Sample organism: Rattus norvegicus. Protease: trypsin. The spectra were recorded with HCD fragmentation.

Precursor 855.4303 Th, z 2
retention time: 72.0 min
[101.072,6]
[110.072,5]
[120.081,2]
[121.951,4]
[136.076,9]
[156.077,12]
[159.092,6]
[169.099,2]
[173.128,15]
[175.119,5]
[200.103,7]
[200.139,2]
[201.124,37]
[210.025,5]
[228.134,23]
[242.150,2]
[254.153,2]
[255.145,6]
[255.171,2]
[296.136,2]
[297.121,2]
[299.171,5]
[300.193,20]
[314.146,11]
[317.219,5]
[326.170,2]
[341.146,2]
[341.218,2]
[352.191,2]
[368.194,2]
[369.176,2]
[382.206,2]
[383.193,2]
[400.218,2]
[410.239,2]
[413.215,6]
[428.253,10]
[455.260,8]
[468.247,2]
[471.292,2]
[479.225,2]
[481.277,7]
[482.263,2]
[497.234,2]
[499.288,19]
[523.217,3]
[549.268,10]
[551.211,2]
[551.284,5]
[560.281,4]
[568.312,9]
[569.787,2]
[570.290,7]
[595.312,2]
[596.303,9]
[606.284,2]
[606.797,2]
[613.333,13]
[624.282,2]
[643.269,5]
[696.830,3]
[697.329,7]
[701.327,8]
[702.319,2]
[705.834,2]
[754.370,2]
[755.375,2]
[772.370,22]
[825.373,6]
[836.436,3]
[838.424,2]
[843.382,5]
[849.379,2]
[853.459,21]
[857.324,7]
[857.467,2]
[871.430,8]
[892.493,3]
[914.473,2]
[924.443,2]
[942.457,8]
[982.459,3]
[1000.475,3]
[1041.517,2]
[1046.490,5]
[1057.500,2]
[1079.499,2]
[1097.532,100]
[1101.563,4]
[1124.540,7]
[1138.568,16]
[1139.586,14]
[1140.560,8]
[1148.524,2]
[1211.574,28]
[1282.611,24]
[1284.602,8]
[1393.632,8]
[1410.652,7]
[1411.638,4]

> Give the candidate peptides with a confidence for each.
* SLVQANPEVAMDSIVH: 0.99

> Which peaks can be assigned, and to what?
* 156.077 = y(1)
* 255.145 = y(2)
* 455.260 = y(4)
* 570.290 = y(5)
* 701.327 = y(6)
* 772.370 = y(7)
* 871.430 = y(8)
* 1000.475 = y(9)
* 1097.532 = y(10)
* 549.268 = y(10)^2
* 1211.574 = y(11)
* 606.284 = y(11)^2
* 1282.611 = y(12)
* 1410.652 = y(13)
* 705.834 = y(13)^2
* 755.375 = y(14)^2
* 201.124 = b(2)
* 300.193 = b(3)
* 428.253 = b(4)
* 499.288 = b(5)
* 613.333 = b(6)
* 1140.560 = b(11)
* 754.370 = y(7)-H2O
* 982.459 = y(9)-H2O
* 1393.632 = y(13)-NH3
* 696.830 = y(13)-H2O^2
* 697.329 = y(13)-NH3^2
* 410.239 = b(4)-H2O
* 481.277 = b(5)-H2O
* 482.263 = b(5)-NH3
* 595.312 = b(6)-H2O
* 596.303 = b(6)-NH3
* 173.128 = a(2)
* 471.292 = a(5)
* 200.103 = internal QA
* 200.139 = internal VQ-CO
* 228.134 = internal VQ
* 299.171 = internal VQA
* 314.146 = internal QAN
* 326.170 = internal PEV
* 341.146 = internal NPE
* 341.218 = internal LVQ
* 413.215 = internal VQAN
* 101.072 = imm. Q
* 110.072 = imm. H

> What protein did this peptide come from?
Acetyl-CoA carboxylase 1 (Acaca, P11497), residues 2305 to 2320.